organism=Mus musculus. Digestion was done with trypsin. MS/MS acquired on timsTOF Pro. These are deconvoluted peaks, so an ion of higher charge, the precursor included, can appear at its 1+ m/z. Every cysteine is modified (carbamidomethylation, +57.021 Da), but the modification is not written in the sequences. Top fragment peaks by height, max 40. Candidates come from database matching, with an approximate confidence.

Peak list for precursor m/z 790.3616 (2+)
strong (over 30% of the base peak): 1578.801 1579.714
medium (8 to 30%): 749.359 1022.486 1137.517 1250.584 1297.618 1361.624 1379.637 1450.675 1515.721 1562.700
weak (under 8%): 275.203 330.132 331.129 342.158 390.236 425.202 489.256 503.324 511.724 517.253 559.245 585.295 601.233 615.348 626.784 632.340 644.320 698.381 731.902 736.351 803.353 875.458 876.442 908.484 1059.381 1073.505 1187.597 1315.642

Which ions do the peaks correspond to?
275.203 [y2], 390.236 [y3], 503.324 [y4], 875.458 [y7], 1022.486 [y8], 1137.517 [y9], 1250.584 [y10], 1379.637 [y11], 1450.675 [y12], 330.132 [b3], 1315.642 [y11-64], 1361.624 [y11-18], 425.202 [b4-18], 1059.381 [b9-18], 1579.714 [precursor]

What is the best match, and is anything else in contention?
EAELDM(ox)NEELDKK, confident, 99%